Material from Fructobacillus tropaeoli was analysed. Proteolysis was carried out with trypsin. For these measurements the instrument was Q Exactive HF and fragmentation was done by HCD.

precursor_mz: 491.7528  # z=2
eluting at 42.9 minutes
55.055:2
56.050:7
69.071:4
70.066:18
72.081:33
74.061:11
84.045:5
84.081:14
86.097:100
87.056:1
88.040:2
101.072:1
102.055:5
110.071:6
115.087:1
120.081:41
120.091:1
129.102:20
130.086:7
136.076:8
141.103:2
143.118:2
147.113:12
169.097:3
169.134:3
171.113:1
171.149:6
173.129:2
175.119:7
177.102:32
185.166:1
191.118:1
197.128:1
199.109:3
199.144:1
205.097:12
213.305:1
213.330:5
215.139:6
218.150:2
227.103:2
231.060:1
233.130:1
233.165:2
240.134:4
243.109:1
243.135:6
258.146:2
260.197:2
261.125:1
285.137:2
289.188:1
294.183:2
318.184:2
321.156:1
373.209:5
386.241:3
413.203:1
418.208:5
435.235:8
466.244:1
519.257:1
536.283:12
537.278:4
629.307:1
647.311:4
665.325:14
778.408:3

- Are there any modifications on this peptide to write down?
  Nope.

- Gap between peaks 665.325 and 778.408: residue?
  The gap comes to 113.083. The residue that fits is leucine or isoleucine (L/I), residue mass 113.084.

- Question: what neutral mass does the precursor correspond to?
  That works out to 981.491 Da: (m/z − 1.00728) × 2.

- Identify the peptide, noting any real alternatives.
  GFIETPYR
ID confidence: 0.98

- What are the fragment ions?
  86.097 [Imm-L/I] | 120.081 [Imm-F] | 177.102 [a2] | 70.066 [Imm-P] | 665.325 [y5] | 536.283 [y4] | 205.097 [b2] | 74.061 [Imm-T] | 136.076 [Imm-Y] | 435.235 [y3] | 175.119 [y1] | 215.139 [internal IE-CO] | 243.135 [internal IE] | 418.208 [y3-NH3] | 84.045 [Imm-E-H2O] | 102.055 [Imm-E] | 647.311 [y5-H2O] | 778.408 [y6] | 199.109 [internal TP] | 318.184 [b3] | 233.130 [internal PY-CO] | 519.257 [y4-NH3] | 261.125 [internal PY] | 171.113 [internal TP-CO] | 321.156 [y2-NH3]

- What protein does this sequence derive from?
  DNA-directed RNA polymerase subunit beta (rpoB, A0A3F3HHE0), residues 547 to 554.

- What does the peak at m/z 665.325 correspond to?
  m/z 665.325, ion y5, the last 5 residues (ETPYR), charge 1+.

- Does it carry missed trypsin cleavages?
  Count: 0.

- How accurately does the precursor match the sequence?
  The calculated value is m/z 491.7533, and the resulting error is -0.9 ppm.